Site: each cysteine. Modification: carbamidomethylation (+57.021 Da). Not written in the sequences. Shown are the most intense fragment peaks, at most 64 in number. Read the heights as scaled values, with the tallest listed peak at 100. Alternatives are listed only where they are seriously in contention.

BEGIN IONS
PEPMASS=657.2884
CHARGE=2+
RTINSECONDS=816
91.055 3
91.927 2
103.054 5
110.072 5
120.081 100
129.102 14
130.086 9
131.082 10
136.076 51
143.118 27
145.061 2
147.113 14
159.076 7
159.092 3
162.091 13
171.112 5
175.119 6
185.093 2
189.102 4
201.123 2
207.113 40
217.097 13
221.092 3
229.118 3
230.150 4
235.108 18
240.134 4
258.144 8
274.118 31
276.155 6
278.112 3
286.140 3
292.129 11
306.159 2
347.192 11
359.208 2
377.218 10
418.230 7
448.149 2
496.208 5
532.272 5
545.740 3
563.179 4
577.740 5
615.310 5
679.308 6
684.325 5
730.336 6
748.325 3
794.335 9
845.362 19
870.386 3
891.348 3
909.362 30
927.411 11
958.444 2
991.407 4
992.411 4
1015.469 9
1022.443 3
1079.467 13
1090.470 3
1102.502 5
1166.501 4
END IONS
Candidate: FSGIDDM(ox)NAAEK
Probability correct: 99%
Next best: none found
Modified residues: oxidation on M7
Calculated mass: 1312.5605 Da
Precursor mass error: +1.3 ppm
Explained intensity: 70%
Cleavages seen: 11 of 11
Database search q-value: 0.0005
Order taken from the database: none
Ions assigned:
147.11 → y1
276.16 → y2
347.19 → y3
418.23 → y4
532.27 → y5
679.31 → y6
794.34 → y7
909.36 → y8
1022.44 → y9
1079.47 → y10
1166.50 → y11
235.11 → b2
292.13 → b3
129.10 → y1-H2O
130.09 → y1-NH3
258.14 → y2-H2O
615.31 → y6-CH4SO
730.34 → y7-CH4SO
845.36 → y8-CH4SO
891.35 → y8-H2O
958.44 → y9-CH4SO
1015.47 → y10-CH4SO
1102.50 → y11-CH4SO
217.10 → b2-H2O
274.12 → b3-H2O
207.11 → a2
143.12 → internal GI-CO
145.06 → internal SG
171.11 → internal GI
201.12 → internal ID-CO
229.12 → internal ID
286.14 → internal GID
448.15 → internal DM(ox)NA
120.08 → Imm-F

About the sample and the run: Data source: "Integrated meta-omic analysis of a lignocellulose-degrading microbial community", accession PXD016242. Digestion of the proteins employed trypsin. Instrument and fragmentation method: Q Exactive, HCD.